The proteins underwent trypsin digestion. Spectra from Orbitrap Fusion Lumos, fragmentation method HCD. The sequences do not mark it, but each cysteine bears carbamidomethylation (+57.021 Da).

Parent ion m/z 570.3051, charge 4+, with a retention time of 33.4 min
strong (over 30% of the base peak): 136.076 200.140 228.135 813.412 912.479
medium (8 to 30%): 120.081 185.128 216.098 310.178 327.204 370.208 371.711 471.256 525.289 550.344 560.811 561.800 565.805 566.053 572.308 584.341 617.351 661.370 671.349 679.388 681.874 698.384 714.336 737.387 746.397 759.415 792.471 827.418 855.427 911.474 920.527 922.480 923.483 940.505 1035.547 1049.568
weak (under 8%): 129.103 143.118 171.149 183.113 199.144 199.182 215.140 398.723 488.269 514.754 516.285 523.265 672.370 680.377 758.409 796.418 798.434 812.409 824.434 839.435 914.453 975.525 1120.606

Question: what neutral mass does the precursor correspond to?
Using (m/z − 1.00728) × 4, the mass is 2277.191 Da.

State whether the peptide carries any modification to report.
Yes; a heavy SILAC label on K2, a heavy SILAC label on K18 and a heavy SILAC label on R19.

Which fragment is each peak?
* 185.128 = y1+ +R(+10.01)
* 550.344 = y4+ +QTK(+8.01)
* 679.388 = y5+ +E
* 792.471 = y6+ +L
* 920.527 = y7+ +Q
* 1049.568 = y8+ +E
* 525.289 = y8++
* 1120.606 = y9+ +A
* 560.811 = y9++
* 617.351 = y10++ +L
* 681.874 = y11++ +E
* 746.397 = y12++ +E
* 523.265 = b9++
* 661.370 = y5-H2O+
* 516.285 = y8-H2O++
* 737.387 = y12-H2O++
* 471.256 = b4-H2O+
* 514.754 = b9-NH3++
* 565.805 = prec-H2O++++
* 566.053 = prec-NH3++++

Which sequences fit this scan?
QK(+8.01)HSQAVEELAEQLEQTK(+8.01)R(+10.01)
P(correct): 99%

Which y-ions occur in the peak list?
y1, y4, y5, y6, y7, y8, y9, y10, y11 and y12.

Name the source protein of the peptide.
Myosin-9 (MYH9, P35579), residues 1192 to 1210.